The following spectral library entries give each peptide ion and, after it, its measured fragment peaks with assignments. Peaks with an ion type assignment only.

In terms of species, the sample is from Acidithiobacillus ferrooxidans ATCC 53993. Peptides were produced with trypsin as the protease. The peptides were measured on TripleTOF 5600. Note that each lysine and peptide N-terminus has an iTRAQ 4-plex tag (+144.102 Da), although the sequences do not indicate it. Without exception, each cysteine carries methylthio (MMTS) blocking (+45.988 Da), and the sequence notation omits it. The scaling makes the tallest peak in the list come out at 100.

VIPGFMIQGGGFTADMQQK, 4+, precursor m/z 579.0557
120.078	74	imm(F)
145.108	35	whole tag
216.180	21	a1
244.178	64	b1
291.216	71	y1
329.271	14	a2
357.263	100	b2
401.262	23	y2-H2O
402.246	64	y2-NH3
419.278	37	y2
511.339	63	b4
530.305	65	y3-NH3
547.328	21	y3
630.413	33	a5
658.407	91	b5
678.374	30	y4
775.391	13	y5-H2O
789.449	49	b6
793.399	25	y5
864.442	28	y6
965.486	16	y7
Match confidence: 0.99

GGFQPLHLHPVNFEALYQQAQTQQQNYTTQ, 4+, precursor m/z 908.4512
101.071	10	imm(Q)
110.071	12	imm(H)
130.049	16	y1-NH3
136.076	32	imm(Y)
147.076	23	y1
230.112	14	y2-H2O
248.123	31	y2
257.124	16	int QQ
292.127	14	int YQ
358.168	9	int QTQ
378.225	22	a3
406.218	29	b3
420.187	8	int YQQ
458.238	12	int PVNF
462.195	9	int NFEA
506.280	18	a4
534.277	100	b4
587.282	17	int PVNFE
598.343	11	int PLHLH
631.332	13	b5
658.315	17	int PVNFEA
716.418	12	a6
744.412	52	b6
853.476	30	a7
881.470	65	b7
966.561	10	a8
994.558	54	b8
1103.614	43	a9
1131.612	76	b9
1228.661	7	b10
1299.731	18	a11
1327.736	16	b11
1441.773	38	b12
1560.845	13	a13
1588.843	25	b13
1689.881	11	a14
1717.882	8	b14
1771.905	7	b15-NH3
1788.933	7	b15
1874.008	9	a16
1901.999	38	b16
2193.129	11	b18
Match confidence: 0.99